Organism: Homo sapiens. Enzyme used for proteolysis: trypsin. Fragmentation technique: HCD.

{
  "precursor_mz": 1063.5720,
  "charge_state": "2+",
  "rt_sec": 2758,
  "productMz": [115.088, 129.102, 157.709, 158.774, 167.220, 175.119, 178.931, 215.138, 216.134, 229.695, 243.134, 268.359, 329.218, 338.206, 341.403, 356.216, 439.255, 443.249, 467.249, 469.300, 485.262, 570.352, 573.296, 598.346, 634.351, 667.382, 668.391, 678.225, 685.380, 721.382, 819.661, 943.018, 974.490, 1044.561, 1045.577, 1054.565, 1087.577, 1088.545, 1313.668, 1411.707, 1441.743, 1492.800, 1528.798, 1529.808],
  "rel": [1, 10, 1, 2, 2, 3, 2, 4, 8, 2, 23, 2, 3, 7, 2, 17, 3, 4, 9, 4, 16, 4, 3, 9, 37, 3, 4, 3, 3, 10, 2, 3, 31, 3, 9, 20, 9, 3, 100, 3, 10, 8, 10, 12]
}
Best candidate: ELLQ[Deamidated]LSKPELPQDGTSTLR - almost certain
Mods: deamidation on Q4
Chemical formula: C92H156N24O33
Theoretical neutral mass: 2125.1267 Da
Precursor error: +1.3 ppm
Bond coverage: 10 of 18
Measured neutral mass: 2125.129 Da
Order taken from the database: E1-L2, P8-E9, P11-D13, G14-L18
Fragment assignments: y1 at 175.119; y6 at 634.351; y9 at 974.490; y10 at 1087.577; y12 at 1313.668; y13 at 1441.743; y13^2+ at 721.382; y14 at 1528.798; b2 at 243.134; b3 at 356.216; b4 at 485.262; b5 at 598.346; b6 at 685.380; b13 at 1492.800; b3-H2O at 338.206; b4-H2O at 467.249; a2 at 215.138; a5 at 570.352; prec-H2O^2+ at 1054.565; internal SK at 216.134; internal LSK at 329.218; internal LQ[Deamidated]LS at 443.249; internal LLQ[Deamidated]L at 469.300; y14 13C at 1529.808